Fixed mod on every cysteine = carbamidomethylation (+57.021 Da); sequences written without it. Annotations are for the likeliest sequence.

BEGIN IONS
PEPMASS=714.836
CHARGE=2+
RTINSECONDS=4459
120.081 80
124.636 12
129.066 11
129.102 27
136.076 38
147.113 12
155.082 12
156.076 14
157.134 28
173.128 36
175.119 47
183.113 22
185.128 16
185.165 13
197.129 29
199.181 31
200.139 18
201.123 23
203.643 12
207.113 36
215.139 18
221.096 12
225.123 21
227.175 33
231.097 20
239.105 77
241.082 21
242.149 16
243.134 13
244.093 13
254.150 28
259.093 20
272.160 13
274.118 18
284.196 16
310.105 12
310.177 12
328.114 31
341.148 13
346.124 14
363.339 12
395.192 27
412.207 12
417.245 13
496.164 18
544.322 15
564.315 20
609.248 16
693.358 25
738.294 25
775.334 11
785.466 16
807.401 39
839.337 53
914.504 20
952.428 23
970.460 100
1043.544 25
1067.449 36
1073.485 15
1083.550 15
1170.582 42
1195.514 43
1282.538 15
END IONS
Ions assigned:
175.12 y(1)
417.25 y(3)
564.32 y(4)
693.36 y(5)
807.40 y(6)
970.46 y(7)
1083.55 y(8)
1170.58 y(9)
259.09 b(2)
346.12 b(3)
241.08 b(2)-H2O
328.11 b(3)-H2O
231.10 a(2)
120.08 F immonium
136.08 Y immonium
Likeliest peptide: EESIYNEFLER (high, 99%)
Modifications: none
Molecular formula: C63H93N15O23
Calculated mass: 1427.6569 Da
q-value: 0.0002
From protein: Aldehyde dehydrogenase X, mitochondrial (ALDH1B1, P30837)
Residues: 328-338
Neutral mass: 1427.657 Da
Termini: one end was not made by the enzyme
Stretches of unproven order: L9-E10

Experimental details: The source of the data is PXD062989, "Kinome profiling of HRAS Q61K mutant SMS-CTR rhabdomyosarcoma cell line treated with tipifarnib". In terms of species, the sample is from Homo sapiens. Conditions of this sample: strain: SMS-CTR; material: rhabdomyosarcoma cell line; genotype: HRAS Q61K mutant; extract: multiplexed kinase inhibitor bead enrichment. Protein cleavage by trypsin. Recorded with HCD fragmentation (instrument: Q Exactive HF).